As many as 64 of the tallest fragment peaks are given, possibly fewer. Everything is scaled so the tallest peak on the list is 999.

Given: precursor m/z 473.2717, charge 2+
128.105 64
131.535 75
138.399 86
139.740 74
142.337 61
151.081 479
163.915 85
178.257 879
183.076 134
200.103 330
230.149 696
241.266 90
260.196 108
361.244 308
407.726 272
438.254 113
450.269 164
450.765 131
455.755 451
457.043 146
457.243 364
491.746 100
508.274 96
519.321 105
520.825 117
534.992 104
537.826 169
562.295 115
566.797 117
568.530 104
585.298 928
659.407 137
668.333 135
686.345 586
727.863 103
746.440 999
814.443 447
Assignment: AQSQAVTKI, 60% / AQQKETLK, 40%
More than one peptide fits the precursor and some of the fragments.
Peaks accounted for, assuming the first:
* 260.196 = y2
* 361.244 = y3
* 659.407 = y6
* 746.440 = y7
* 200.103 = b2
* 585.298 = b6
* 686.345 = b7
* 814.443 = b8
* 407.726 = b8^2+
* 183.076 = b2-17
* 668.333 = b7-18
* 230.149 = internal TK

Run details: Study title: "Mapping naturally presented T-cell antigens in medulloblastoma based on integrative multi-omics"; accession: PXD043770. The sample analysed here came from Homo sapiens. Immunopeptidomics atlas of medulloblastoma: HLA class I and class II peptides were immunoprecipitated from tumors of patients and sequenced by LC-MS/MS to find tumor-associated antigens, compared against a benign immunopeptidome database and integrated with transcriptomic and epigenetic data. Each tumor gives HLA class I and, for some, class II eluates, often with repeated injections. Sample conditions: material: brain tumor tissue; clinical group: medulloblastoma; extract: HLA class I immunoprecipitation (W6/32). Proteolytic digestion was not part of the sample preparation. Spectra from Orbitrap Fusion Lumos, fragmentation method CID.